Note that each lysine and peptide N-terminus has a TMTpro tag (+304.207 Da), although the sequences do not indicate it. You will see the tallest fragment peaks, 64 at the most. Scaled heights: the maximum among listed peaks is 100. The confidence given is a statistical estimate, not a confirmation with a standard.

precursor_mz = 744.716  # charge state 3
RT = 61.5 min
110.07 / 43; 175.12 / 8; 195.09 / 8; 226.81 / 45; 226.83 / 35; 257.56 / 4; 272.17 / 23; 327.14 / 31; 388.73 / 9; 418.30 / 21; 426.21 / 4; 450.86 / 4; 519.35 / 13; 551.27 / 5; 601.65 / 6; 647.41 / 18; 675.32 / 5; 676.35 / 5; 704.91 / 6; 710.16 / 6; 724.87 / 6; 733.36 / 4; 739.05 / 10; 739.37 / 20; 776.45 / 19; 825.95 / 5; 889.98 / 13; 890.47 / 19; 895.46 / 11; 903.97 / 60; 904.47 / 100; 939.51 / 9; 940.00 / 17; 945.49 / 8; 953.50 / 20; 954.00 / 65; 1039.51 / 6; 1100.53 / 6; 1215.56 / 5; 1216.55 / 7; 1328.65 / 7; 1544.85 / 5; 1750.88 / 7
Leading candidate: LTQEQLDNFRQEVHGN 99%
Mods: only the fixed ones; Theoretical neutral mass: 2231.1255 Da; Matched intensity: 52%; Peptide ends: one end was not made by the enzyme; Order taken from the database: N8-E12, H14-N16
Explained peaks: 904.47 (b(12)^2 iso1); 903.97 (b(12)^2); 110.07 (imm H); 327.14 (y(3)); 418.30 (b(1)); 953.50 (b(13)^2); 776.45 (b(4)); 647.41 (b(3)); 519.35 (b(2)); 895.46 (b(12)-17^2); 739.05 (prec-17^3); 1216.55 (y(10) iso1); 1328.65 (y(11)); 1100.53 (y(9)); 1215.56 (y(10)); 426.21 (y(4))

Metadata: The proteins were cleaved with trypsin. These spectra were measured on Orbitrap Fusion Lumos.